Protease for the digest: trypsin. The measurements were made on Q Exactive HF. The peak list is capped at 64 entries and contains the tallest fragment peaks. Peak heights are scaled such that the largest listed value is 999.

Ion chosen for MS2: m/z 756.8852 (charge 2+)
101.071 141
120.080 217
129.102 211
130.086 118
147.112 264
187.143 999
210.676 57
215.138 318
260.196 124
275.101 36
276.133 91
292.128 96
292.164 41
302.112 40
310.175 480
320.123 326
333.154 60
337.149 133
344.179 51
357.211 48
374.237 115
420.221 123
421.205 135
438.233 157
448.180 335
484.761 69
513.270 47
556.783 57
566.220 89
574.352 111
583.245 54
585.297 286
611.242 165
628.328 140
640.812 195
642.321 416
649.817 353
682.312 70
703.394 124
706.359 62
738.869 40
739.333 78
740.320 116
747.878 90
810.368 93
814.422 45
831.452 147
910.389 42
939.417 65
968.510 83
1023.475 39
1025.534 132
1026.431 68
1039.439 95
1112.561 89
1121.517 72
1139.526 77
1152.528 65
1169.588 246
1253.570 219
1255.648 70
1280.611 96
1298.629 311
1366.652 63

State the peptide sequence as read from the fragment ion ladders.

The 2+ precursor at m/z 756.8852 corresponds to a neutral mass of 1511.756 Da.

The y ladder begins at 19.018 (water plus a proton) and is read from the C-terminus:
y1 147.112: +128.094 = K
y2 260.196: +113.084 = L/I
y3 374.237: +114.041 = N
y5 574.352: +200.115 = a gap that may be L/I + S, or T + V (this step gives no order)
y6 703.394: +129.042 = E
y7 831.452: +128.058 = Q
y8 968.510: +137.058 = H
y9 1025.534: +57.024 = G
y10 1112.561: +87.027 = S
y11 1169.588: +57.027 = G
y12 1298.629: +129.041 = E
Step from the last y ion to MH+: 214.13 = a gap that may be L/I + T (this step gives no order)

b ladder as read from the N-terminus, with a proton (1.007) as the base:
b2 215.138: +214.131 = a gap that may be L/I + T (this step gives no order)
b3 344.179: +129.041 = E
b(n) 682.312: +338.133 = unidentified residues
b(n) 810.368: +128.056 = Q
b(n) 939.417: +129.049 = E
b(n) 1139.526: +200.109 = a gap that may be L/I + S, or T + V (this step gives no order)
b(n) 1253.570: +114.044 = N
b(n) 1366.652: +113.082 = L/I
Interval from the last b ion to the full peptide (MH+ less H2O): 128.10 = K

So far the sequence reads [214.131 Da]EGSGHQE[200.109 Da]NLK, with masses in place of the unread parts. I and L are not distinguished.

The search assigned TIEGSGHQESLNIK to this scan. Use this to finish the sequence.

The gap of 214.131 is TI, calculated 214.132.
The gap of 200.109 is SL, calculated 200.116.
Peptide mass: 1511.758 Da (calculated).

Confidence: 99%
Labelled peaks: 101.071 -> immonium Q, 129.102 -> y_1-H2O, 130.086 -> y_1-NH3, 147.112 -> y_1, 187.143 -> a_2, 215.138 -> b_2, 260.196 -> y_2, 344.179 -> b_3, 357.211 -> y_3-NH3, 374.237 -> y_3, 484.761 -> y_8++, 513.270 -> y_9++, 556.783 -> y_10++, 574.352 -> y_5, 585.297 -> y_11++, 640.812 -> y_12-H2O++, 649.817 -> y_12++, 682.312 -> b_7, 703.394 -> y_6, 706.359 -> y_13++, 747.878 -> prec-H2O++, 810.368 -> b_8, 814.422 -> y_7-NH3, 831.452 -> y_7, 939.417 -> b_9, 968.510 -> y_8, 1025.534 -> y_9, 1112.561 -> y_10, 1121.517 -> b_11-H2O, 1139.526 -> b_11, 1169.588 -> y_11, 1253.570 -> b_12, 1280.611 -> y_12-H2O, 1298.629 -> y_12, 1366.652 -> b_13